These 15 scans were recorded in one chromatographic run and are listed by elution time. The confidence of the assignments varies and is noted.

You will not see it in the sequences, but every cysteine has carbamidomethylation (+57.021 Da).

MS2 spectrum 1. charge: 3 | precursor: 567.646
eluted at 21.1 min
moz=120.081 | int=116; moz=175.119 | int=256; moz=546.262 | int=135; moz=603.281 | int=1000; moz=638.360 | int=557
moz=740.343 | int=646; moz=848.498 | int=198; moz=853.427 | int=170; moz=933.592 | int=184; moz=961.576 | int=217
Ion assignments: {"175.119": "y1", "546.262": "y5", "603.281": "y6", "638.360": "b6", "740.343": "y7", "848.498": "b8", "853.427": "y8", "933.592": "a9", "961.576": "b9"}
Interpretation: GRVPVEPLLHGGGQER (very likely)
Calculated mass: 1699.9118 Da; Matched intensity: 97%

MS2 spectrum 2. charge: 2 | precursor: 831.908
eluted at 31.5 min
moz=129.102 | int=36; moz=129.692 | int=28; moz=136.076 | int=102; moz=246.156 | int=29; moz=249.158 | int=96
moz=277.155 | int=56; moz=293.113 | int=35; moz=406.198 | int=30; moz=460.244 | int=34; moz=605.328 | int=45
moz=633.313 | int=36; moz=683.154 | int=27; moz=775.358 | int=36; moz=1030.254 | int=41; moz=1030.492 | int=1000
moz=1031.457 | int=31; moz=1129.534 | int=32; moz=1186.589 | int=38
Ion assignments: {"136.076": "immonium Y", "246.156": "y2", "249.158": "a2", "277.155": "b2", "293.113": "internal-YE", "406.198": "b3", "1030.492": "y11", "1186.589": "y13"}
Interpretation: LYEAGVPGTGQSAGEAR (very likely)
Calculated mass: 1661.8009 Da; Matched intensity: 80%

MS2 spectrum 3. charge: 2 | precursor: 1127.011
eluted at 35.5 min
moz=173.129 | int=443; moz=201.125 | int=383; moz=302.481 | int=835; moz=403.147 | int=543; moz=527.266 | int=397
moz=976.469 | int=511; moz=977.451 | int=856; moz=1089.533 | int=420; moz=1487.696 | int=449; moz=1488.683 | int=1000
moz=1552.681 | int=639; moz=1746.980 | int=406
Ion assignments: {"173.129": "a2", "201.125": "b2", "403.147": "internal-TGED", "527.266": "y4", "976.469": "y9", "1089.533": "y10", "1487.696": "y14-CH4SO"}
Interpretation: TVTGEDVGM(+15.99)EELGGAYTHNTR (toss-up)

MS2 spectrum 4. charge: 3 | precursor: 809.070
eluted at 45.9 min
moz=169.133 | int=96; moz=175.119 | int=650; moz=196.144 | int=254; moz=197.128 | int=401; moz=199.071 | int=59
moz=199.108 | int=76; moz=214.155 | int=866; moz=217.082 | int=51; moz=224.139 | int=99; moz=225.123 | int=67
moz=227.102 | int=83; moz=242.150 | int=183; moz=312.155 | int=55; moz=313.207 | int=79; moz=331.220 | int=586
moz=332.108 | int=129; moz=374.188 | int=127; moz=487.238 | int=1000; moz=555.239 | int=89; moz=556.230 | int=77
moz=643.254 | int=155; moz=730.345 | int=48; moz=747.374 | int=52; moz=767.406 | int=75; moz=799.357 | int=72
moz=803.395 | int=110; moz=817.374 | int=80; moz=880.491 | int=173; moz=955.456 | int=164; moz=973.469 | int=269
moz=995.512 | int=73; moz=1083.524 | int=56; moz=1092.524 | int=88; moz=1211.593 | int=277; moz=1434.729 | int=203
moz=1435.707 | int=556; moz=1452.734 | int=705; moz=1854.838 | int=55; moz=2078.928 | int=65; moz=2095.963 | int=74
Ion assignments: {"175.119": "y1", "199.071": "internal-SE-H2O", "199.108": "internal-PE-CO", "214.155": "a2", "217.082": "internal-SE", "224.139": "b2-H2O", "225.123": "b2-NH3", "227.102": "internal-PE", "242.150": "b2", "312.155": "b3-NH3", "313.207": "y2-H2O", "331.220": "y2", "332.108": "internal-SED", "374.188": "y6(2+)", "487.238": "y8(2+)", "555.239": "b5-H2O", "556.230": "b5-NH3", "643.254": "internal-PEAETD", "730.345": "y6-NH3", "747.374": "y6", "803.395": "prec-NH3(3+)", "955.456": "y8-H2O", "973.469": "y8", "1083.524": "y19-H2O(2+)", "1092.524": "y19(2+)", "1434.729": "b13-H2O", "1435.707": "b13-NH3", "1452.734": "b13"}
Interpretation: QISEDLGVRPEIDPEAETDRR (very likely)
Calculated mass: 2424.1881 Da; Matched intensity: 80%

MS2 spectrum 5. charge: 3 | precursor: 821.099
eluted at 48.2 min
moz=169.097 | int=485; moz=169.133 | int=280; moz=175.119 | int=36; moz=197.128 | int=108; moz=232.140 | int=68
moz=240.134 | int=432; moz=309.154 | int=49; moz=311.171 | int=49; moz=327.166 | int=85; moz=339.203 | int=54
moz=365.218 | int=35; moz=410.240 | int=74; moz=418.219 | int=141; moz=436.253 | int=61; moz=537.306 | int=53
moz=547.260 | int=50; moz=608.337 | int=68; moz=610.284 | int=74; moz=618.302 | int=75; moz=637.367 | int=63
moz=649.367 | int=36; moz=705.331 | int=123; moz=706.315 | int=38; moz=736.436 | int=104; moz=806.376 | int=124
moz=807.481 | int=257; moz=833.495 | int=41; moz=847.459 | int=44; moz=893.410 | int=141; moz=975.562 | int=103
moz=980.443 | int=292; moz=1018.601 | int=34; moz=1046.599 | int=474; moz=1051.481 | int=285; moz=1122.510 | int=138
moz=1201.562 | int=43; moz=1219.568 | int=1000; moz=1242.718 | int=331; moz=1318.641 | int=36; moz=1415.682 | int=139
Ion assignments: {"169.097": "internal-AP", "169.133": "internal-PV-CO", "175.119": "y1", "197.128": "internal-PV", "232.140": "y2", "240.134": "internal-PAA", "311.171": "internal-APAA", "327.166": "internal-PAAS", "339.203": "internal-PAAV", "365.218": "internal-APVP", "410.240": "internal-PAAVA", "418.219": "y3", "436.253": "internal-PAAPV", "537.306": "internal-PTPAAV", "547.260": "y4", "610.284": "y12(2+)", "618.302": "y5", "637.367": "b7", "705.331": "y6", "736.436": "b8", "806.376": "y7", "893.410": "y8", "975.562": "b11", "980.443": "y9", "1018.601": "a12", "1046.599": "b12", "1051.481": "y10", "1122.510": "y11", "1201.562": "y12-H2O", "1219.568": "y12", "1242.718": "b14", "1318.641": "y13", "1415.682": "y14"}
Interpretation: KAPTPAAVAPAAPVPAASSTSAEWGR (near certain)
Calculated mass: 2460.2761 Da; Matched intensity: 91%

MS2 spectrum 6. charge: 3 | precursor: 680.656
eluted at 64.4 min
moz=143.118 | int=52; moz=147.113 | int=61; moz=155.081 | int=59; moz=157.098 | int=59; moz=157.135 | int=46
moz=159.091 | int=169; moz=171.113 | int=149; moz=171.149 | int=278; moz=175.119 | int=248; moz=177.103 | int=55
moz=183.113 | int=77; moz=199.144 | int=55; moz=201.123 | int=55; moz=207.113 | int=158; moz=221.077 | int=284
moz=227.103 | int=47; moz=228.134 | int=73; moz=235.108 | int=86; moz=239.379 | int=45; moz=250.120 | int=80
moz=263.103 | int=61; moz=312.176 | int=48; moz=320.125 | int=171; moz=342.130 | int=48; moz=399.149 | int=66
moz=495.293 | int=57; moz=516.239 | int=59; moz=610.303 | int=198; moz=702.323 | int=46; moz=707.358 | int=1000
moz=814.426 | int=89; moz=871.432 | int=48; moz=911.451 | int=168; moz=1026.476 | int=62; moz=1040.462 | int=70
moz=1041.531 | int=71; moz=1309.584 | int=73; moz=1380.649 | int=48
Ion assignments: {"143.118": "internal-AV-CO", "155.081": "internal-GP", "157.098": "internal-VG", "171.113": "internal-AV", "175.119": "y1", "227.103": "internal-PE", "228.134": "b3", "235.108": "internal-FD-CO", "263.103": "internal-FD", "312.176": "y2", "320.125": "internal-GFD", "342.130": "internal-PED", "399.149": "internal-GPED", "610.303": "y5", "707.358": "y6", "911.451": "y8", "1026.476": "y9", "1309.584": "y12", "1380.649": "y13"}
Interpretation: GAVGFDIAGPEDGFPPSNHR (very likely)
Calculated mass: 2038.9497 Da; Matched intensity: 60%

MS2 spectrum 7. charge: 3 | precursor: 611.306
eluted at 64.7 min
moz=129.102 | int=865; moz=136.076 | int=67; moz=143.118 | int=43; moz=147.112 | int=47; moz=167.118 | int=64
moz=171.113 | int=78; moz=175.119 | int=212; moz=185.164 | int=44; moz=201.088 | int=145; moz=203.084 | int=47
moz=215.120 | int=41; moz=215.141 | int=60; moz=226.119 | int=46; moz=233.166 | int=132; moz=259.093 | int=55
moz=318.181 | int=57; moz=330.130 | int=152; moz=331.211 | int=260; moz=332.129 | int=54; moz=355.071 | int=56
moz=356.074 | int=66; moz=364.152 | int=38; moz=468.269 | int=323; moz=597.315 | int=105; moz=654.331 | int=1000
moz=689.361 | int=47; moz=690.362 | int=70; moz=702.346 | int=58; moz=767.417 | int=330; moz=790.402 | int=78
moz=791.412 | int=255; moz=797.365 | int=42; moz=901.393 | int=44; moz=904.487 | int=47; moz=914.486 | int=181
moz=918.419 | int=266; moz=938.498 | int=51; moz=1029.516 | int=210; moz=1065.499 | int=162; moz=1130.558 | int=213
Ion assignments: {"143.118": "internal-LG-CO", "171.113": "internal-LG", "175.119": "y1", "201.088": "internal-AE", "203.084": "internal-MA", "215.141": "internal-LT", "259.093": "internal-EE", "318.181": "internal-FLG", "330.130": "internal-AEE", "331.211": "y3", "332.129": "internal-MAE", "364.152": "internal-TDF", "468.269": "y4", "597.315": "y5", "654.331": "y6", "702.346": "b6", "767.417": "y7", "901.393": "b8-NH3", "914.486": "y8", "918.419": "b8", "1029.516": "y9", "1065.499": "b9", "1130.558": "y10"}
Interpretation: KMAEELTDFLGEHGVR (near certain)
Calculated mass: 1830.8934 Da; Matched intensity: 67%

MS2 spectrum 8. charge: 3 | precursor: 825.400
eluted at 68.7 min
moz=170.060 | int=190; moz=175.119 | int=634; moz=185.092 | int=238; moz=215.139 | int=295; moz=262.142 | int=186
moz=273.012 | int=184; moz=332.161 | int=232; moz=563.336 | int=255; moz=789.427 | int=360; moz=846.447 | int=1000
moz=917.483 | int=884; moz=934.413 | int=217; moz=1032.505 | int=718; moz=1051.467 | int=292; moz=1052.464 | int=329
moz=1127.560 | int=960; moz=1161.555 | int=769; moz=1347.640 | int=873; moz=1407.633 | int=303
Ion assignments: {"175.119": "y1", "563.336": "y5", "789.427": "y7", "846.447": "y8", "917.483": "y9", "1032.505": "y10", "1127.560": "b11", "1161.555": "y11", "1347.640": "y12"}
Interpretation: REHGFGSGSLVWEDAGPEAVAFR (very likely)
Calculated mass: 2473.1775 Da; Matched intensity: 72%

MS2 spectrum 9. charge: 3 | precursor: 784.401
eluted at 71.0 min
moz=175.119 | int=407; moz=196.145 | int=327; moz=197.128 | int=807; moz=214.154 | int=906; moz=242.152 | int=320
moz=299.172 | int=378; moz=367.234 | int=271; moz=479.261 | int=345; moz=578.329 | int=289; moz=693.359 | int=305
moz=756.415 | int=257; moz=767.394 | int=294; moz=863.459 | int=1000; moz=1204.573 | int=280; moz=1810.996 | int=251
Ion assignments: {"214.154": "a2", "242.152": "b2", "299.172": "b3", "479.261": "y4", "578.329": "y5", "693.359": "y6", "863.459": "y8"}
Interpretation: QLGITEKAEIEEM(+15.99)GIDVFNAK (very likely)
Calculated mass: 2350.1726 Da; Matched intensity: 55%

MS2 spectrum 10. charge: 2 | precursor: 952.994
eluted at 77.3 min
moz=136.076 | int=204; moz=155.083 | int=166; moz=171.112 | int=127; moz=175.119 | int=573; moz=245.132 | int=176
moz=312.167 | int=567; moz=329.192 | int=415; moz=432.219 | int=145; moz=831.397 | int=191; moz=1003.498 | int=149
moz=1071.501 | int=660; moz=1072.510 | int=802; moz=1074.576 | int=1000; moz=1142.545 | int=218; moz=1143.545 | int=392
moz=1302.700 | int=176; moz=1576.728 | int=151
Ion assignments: {"136.076": "immonium Y", "155.083": "internal-PG", "175.119": "y1", "245.132": "internal-ML", "312.167": "y3-NH3", "329.192": "y3", "831.397": "b7", "1074.576": "y9", "1302.700": "y11"}
Interpretation: SMLDREVPIYVLCPGR (very likely)
Calculated mass: 1903.9648 Da; Matched intensity: 57%

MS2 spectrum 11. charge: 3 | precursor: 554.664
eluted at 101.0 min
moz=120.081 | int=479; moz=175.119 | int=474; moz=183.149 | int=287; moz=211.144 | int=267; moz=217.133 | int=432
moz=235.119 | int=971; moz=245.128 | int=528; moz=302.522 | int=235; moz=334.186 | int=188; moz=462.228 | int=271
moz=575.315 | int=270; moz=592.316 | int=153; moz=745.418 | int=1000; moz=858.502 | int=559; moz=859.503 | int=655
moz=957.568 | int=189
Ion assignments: {"120.081": "immonium F", "175.119": "y1", "183.149": "a2", "211.144": "b2", "217.133": "internal-PF-CO", "235.119": "internal-PH", "245.128": "internal-PF", "334.186": "internal-PHV", "462.228": "y4", "575.315": "y5", "745.418": "y7", "858.502": "y8", "957.568": "y9"}
Interpretation: LPFLPHVIGLITGER (near certain)
Calculated mass: 1660.9665 Da; Matched intensity: 85%

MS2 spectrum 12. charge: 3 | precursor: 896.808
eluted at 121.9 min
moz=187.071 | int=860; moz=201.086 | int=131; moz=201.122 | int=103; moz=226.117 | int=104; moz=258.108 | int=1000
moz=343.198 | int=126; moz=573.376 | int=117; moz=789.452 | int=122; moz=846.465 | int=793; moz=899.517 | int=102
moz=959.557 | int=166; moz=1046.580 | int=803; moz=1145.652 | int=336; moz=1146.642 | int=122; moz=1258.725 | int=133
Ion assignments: {"187.071": "b2", "201.086": "internal-EA", "201.122": "internal-LS", "258.108": "b3", "343.198": "y6-NH3(2+)", "573.376": "y5", "789.452": "y7", "846.465": "y8", "959.557": "y9", "1046.580": "y10", "1145.652": "y11", "1258.725": "y12"}
Interpretation: GEALSTLDVWDDKLVSLGSEIITAR (very likely)
Calculated mass: 2687.4018 Da; Matched intensity: 93%

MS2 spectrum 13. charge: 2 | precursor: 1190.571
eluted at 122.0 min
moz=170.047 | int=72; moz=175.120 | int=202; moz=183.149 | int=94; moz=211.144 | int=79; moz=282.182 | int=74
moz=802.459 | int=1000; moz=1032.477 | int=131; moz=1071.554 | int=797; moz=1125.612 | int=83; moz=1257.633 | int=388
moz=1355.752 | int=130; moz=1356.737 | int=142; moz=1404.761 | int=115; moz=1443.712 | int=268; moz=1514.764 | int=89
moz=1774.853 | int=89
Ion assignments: {"175.120": "y1", "802.459": "y8", "1071.554": "y11", "1257.633": "y12", "1443.712": "y13", "1514.764": "y14", "1774.853": "y16"}
Interpretation: AAGYGSVMEAWWPGDPFAGLAAR (very likely)
Calculated mass: 2379.1106 Da; Matched intensity: 75%

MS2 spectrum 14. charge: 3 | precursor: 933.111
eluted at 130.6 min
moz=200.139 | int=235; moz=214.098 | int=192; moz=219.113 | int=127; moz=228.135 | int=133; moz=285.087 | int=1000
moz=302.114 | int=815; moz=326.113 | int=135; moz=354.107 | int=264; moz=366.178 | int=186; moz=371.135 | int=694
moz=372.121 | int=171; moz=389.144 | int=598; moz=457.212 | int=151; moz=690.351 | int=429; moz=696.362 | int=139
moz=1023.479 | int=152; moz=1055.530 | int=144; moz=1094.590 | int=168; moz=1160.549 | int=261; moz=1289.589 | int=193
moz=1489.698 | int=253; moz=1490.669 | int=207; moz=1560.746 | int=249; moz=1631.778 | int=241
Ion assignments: {"219.113": "internal-FA", "302.114": "b2", "371.135": "b3-H2O", "389.144": "b3", "690.351": "y6", "1023.479": "y9", "1055.530": "y19(2+)", "1160.549": "y10", "1289.589": "y11", "1489.698": "y13", "1560.746": "y14", "1631.778": "y15"}
Interpretation: WDSLGEFFALAASLEHFADRTGNDK (very likely)
Calculated mass: 2796.3144 Da; Matched intensity: 58%

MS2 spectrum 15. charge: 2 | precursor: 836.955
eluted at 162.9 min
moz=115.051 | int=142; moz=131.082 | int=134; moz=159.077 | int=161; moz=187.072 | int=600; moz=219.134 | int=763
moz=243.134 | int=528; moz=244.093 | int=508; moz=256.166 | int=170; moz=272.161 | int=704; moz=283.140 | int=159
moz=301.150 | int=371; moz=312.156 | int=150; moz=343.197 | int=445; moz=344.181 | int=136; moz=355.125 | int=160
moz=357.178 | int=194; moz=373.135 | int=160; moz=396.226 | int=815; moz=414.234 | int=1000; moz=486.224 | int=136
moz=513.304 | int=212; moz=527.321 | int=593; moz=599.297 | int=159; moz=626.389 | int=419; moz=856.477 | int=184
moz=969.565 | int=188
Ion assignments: {"115.051": "internal-GG", "131.082": "a2", "159.077": "b2", "187.072": "internal-EG", "219.134": "y2", "243.134": "internal-EL", "244.093": "internal-EGG", "256.166": "internal-AIA", "272.161": "b3", "343.197": "b4", "344.181": "internal-TEL", "357.178": "internal-LEGG", "373.135": "internal-EGGE", "396.226": "b5-H2O", "414.234": "b5", "527.321": "b6", "626.389": "b7", "856.477": "b9", "969.565": "b10"}
Interpretation: SAIAALVTELLEGGELS (near certain)
Calculated mass: 1671.8931 Da; Matched intensity: 85%

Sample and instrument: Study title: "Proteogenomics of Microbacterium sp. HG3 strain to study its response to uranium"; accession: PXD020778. The sample analysed here came from Microbacterium sp. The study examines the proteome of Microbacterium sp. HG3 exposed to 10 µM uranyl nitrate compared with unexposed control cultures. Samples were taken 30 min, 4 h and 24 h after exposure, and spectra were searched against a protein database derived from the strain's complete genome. Experimental condition: strain: HG3. The protease used was trypsin. Instrument | Q Exactive HF.